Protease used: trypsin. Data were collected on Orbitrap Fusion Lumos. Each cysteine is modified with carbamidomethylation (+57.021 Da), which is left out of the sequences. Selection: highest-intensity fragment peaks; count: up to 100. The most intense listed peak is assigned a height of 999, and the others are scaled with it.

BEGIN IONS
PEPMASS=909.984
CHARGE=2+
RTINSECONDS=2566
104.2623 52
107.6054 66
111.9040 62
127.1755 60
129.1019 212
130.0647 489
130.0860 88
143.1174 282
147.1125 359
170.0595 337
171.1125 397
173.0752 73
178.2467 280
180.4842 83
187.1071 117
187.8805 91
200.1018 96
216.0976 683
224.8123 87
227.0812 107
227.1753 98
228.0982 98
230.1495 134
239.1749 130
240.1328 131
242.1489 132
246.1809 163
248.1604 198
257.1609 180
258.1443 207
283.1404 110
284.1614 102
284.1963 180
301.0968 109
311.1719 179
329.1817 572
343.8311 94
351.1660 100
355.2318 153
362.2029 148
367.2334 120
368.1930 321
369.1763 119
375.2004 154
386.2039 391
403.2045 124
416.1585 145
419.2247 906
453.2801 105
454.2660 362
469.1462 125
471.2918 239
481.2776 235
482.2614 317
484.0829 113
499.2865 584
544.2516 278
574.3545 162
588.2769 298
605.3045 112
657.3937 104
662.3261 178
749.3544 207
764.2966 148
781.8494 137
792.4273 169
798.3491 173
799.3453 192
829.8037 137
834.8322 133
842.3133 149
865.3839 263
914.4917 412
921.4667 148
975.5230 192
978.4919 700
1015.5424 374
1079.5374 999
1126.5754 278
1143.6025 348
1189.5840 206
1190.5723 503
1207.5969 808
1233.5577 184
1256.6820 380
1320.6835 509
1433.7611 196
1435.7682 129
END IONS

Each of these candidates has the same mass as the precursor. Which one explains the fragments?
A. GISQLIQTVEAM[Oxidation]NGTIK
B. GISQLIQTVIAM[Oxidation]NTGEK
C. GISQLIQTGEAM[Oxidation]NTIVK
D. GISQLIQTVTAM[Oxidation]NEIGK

Option C. The b and y ions that match come to 10 for A, 10 for B, 14 for C and 10 for D.

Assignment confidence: 99%
Explained peaks:
ion	m/z
y10	1079.5374
y11	1207.5969
y9	978.4919
b5	499.2865
int ISQ	329.1817
y12	1320.6835
y11-NH3	1190.5723
y9-CH4SO	914.4917
b2	171.1125
b4	386.2039
y12-CH4SO	1256.6820
y10-CH4SO	1015.5424
y1	147.1125
y11-CH4SO	1143.6025
b4-H2O	368.1930
b5-NH3	482.2614
a2	143.1174
a5	471.2918
b5-H2O	481.2776
y1-H2O	129.1019
b3	258.1443
y11-H2O	1189.5840
y13	1433.7611
int ISQ-H2O	311.1719
y7	792.4273
y2	246.1809
y5	574.3545
int QLI	355.2318
y8	921.4667
a3	230.1495
b3-H2O	240.1328
b4-NH3	369.1763
y6-CH4SO	657.3937
y1-NH3	130.0860